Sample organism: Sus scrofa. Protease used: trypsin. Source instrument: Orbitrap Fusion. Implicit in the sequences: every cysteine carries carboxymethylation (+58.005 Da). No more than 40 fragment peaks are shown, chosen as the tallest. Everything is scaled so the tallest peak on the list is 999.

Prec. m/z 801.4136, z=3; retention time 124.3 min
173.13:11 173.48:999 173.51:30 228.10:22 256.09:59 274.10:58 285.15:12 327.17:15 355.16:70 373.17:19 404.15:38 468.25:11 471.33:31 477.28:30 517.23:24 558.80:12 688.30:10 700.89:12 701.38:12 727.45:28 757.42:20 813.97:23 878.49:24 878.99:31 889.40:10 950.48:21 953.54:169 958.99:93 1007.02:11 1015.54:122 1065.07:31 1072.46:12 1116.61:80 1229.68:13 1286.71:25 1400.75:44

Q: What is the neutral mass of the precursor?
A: It is 2401.219 Da, since (m/z − 1.00728) × 3 gives that value.

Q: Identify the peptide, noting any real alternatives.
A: {"DGTVLCELINGLYPEGQAPVKK": "99%"}

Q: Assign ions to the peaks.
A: 256.09 b3-H2O | 274.10 b3 | 285.15 internal ING | 355.16 b4-H2O | 373.17 b4 | 404.15 internal LCE | 468.25 b5-H2O | 471.33 y4 | 477.28 y9 2+ | 517.23 internal LCEL | 558.80 y10 2+ | 700.89 y13 2+ | 701.38 y13 2+ 13C | 727.45 y7 | 757.42 y14 2+ | 813.97 y15 2+ | 878.49 y16 2+ | 878.99 y16 2+ 13C | 889.40 b8 | 950.48 y17-NH3 2+ | 953.54 y9 | 958.99 y17 2+ | 1007.02 y18-NH3 2+ | 1015.54 y18 2+ | 1065.07 y19 2+ | 1116.61 y10 | 1229.68 y11 | 1286.71 y12 | 1400.75 y13

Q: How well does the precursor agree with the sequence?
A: Since the calculated m/z is 801.4139, the error works out to -0.4 ppm.

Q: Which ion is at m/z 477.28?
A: The peak at m/z 477.28 belongs to y9 2+, i.e. the last 9 residues (PEGQAPVKK), charge 2+.

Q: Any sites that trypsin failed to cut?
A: 1 skipped, after K21.